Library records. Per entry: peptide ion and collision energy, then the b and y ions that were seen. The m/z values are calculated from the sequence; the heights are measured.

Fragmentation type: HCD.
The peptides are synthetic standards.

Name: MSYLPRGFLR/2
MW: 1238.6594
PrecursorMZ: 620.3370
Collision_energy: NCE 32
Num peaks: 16
175.119 999 y1+
219.080 266 b2+
288.203 40 y2+
373.227 213 y6++
382.143 480 b3+
429.769 107 y7++
492.293 186 y4+
495.227 67 b4+
511.301 120 y8++
554.817 120 y9++
745.447 133 y6+
748.381 67 b6+
858.531 13 y7+
952.471 80 b8+
1021.594 27 y8+
1065.555 306 b9+

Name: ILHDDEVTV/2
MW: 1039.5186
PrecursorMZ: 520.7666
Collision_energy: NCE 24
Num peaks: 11
118.086 310 y1+
219.134 769 y2+
318.202 10 y3+
364.234 20 b3+
411.703 60 b7++
462.227 300 b8++
479.261 20 b4+
594.288 30 b5+
723.331 270 b6+
822.399 999 b7+
923.447 420 b8+

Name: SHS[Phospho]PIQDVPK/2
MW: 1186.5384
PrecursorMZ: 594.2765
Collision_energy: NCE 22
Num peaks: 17
147.113 30 y1+
225.098 679 b2+
244.166 999 y2+
343.234 330 y3+
392.097 320 b3+
423.163 20 b7++
458.261 90 y4+
472.697 20 b8++
521.224 20 b9++
550.760 150 y9++
602.233 90 b5+
699.404 20 y6+
730.292 80 b6+
796.456 549 y7+
845.319 330 b7+
944.387 819 b8+
963.455 529 y8+

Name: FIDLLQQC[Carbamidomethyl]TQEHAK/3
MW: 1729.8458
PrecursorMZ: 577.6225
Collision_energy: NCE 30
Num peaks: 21
147.113 90 y1+
218.150 130 y2+
261.160 270 b2+
355.209 190 y3+
376.187 310 b3+
437.198 20 y7++
484.251 110 y4+
489.271 100 b4+
501.227 30 y8++
565.256 170 y9++
602.355 60 b5+
612.310 120 y5+
621.798 460 y10++
678.340 140 y11++
713.358 290 y6+
735.854 999 y12++
792.396 200 y13++
873.388 480 y7+
1001.447 460 y8+
1129.505 300 y9+
1242.590 70 y10+

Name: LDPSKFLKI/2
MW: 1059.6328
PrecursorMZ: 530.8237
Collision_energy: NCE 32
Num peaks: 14
132.102 90 y1+
229.118 230 b2+
260.197 120 y2+
368.242 20 y6++
373.281 20 y3+
416.768 999 y7++
474.282 170 y8++
520.349 40 y4+
648.444 50 y5+
688.366 60 b6+
735.476 130 y6+
801.451 30 b7+
832.529 470 y7+
947.556 70 y8+

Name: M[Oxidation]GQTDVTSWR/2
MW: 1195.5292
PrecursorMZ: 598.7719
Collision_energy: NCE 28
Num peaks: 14
175.119 180 y1+
205.064 240 b2+
333.123 350 b3+
361.198 100 y2+
434.170 80 b4+
448.230 280 y3+
496.743 30 y8++
549.278 599 y4+
648.346 350 y5+
749.313 20 b7+
763.373 490 y6+
864.421 999 y7+
992.480 170 y8+
1049.501 250 y9+

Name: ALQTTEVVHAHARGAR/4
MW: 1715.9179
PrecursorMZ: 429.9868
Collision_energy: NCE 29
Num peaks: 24
175.119 34 y1+
185.128 241 b2+
265.662 17 y5++
292.495 86 y8+++
303.178 17 y3+
313.187 34 b3+
325.518 69 y9+++
334.191 69 y6++
358.541 103 y10+++
369.710 293 y7++
401.555 103 y11+++
435.237 276 y12+++
438.239 775 y8++
468.920 258 y13+++
487.773 999 y9++
491.264 17 b14+++
511.606 17 y14+++
537.307 792 y10++
549.301 17 y15+++
601.829 775 y11++
644.325 34 b6+
652.353 723 y12++
702.876 207 y13++
738.412 17 y7+

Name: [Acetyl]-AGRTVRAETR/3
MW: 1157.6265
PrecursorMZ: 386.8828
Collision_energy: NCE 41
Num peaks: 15
171.076 60 b2+
175.119 999 y1+
203.108 20 y3++
276.167 909 y2+
316.677 50 y5++
327.178 370 b3+
342.201 260 b6++
366.212 260 y6++
377.720 60 b7++
405.209 330 y3+
416.735 370 y7++
442.241 170 b8++
476.246 779 y4+
492.765 220 b9++
527.294 160 b5+

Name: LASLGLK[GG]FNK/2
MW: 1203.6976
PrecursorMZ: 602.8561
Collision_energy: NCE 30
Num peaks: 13
147.113 180 y1+
185.128 440 b2+
261.156 180 y2+
272.160 360 b3+
408.224 160 y3+
467.279 80 y7++
510.795 140 y8++
546.314 110 y9++
650.362 280 y4+
763.446 150 y5+
820.468 999 y6+
933.552 200 y7+
1020.584 759 y8+

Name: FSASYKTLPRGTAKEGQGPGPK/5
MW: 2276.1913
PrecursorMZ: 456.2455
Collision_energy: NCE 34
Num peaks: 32
147.113 999 y1+
199.624 80 y4++
228.134 60 y5++
235.108 220 b2+
244.166 569 y2+
292.164 370 y6++
301.187 220 y3+
385.196 50 y8++
398.240 370 y4+
428.234 40 y13+++
449.243 100 y9++
455.261 689 y5+
460.585 150 y14+++
460.914 130 b13+++
484.762 40 y10++
498.279 160 y15+++
531.962 490 y16+++
535.285 90 y11++
563.796 60 y12++
565.634 40 b16+++
574.660 450 y17+++
583.320 130 y6+
608.320 60 b17+++
629.015 210 y18+++
640.341 639 y7+
658.025 470 y19+++
690.373 529 y14++
690.867 330 b13++
746.915 250 y15++
769.384 310 y8+
797.439 889 y16++
861.487 300 y17++

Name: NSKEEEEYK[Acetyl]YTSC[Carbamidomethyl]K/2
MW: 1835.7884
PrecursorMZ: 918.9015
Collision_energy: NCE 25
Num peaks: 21
147.113 90 y1+
307.143 140 y2+
330.177 210 b3+
394.175 410 y3+
459.220 589 b4+
495.223 450 y4+
658.286 649 y5+
717.305 170 b6+
818.364 999 y12++
828.392 579 y6+
846.348 150 b7+
861.880 589 y13++
991.455 569 y7+
1009.411 150 b8+
1120.498 529 y8+
1179.516 380 b9+
1249.541 659 y9+
1342.580 380 b10+
1378.583 769 y10+
1443.627 160 b11+
1507.626 949 y11+

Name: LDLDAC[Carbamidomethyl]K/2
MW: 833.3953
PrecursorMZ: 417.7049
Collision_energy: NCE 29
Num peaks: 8
147.113 130 y1+
229.118 490 b2+
303.649 10 y5++
307.143 400 y2+
378.181 470 y3+
493.208 480 y4+
606.292 909 y5+
721.319 999 y6+

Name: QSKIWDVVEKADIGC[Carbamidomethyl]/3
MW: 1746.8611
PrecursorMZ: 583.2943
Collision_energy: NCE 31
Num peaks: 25
179.048 999 y1+
216.098 60 b2+
236.070 749 y2+
344.193 40 b3+
349.154 50 y3+
379.695 90 b6++
429.229 60 b7++
446.216 50 y8++
457.277 90 b4+
464.181 40 y4+
535.218 40 y5+
543.285 110 b9++
642.851 40 b11++
643.356 80 b5+
663.313 230 y6+
700.364 120 b12++
758.383 300 b6+
785.417 30 b14++
792.356 639 y7+
810.409 30 y14++
857.452 200 b7+
891.424 380 y8+
956.520 50 b8+
990.492 60 y9+
1085.563 70 b9+

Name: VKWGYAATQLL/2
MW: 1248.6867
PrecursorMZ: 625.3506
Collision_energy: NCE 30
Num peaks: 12
132.102 330 y1+
228.171 340 b2+
245.186 539 y2+
439.232 90 b8++
474.292 80 y4+
503.261 140 b9++
575.816 70 y10++
705.372 200 b6+
776.409 300 b7+
877.457 280 b8+
1005.515 999 b9+
1118.599 130 b10+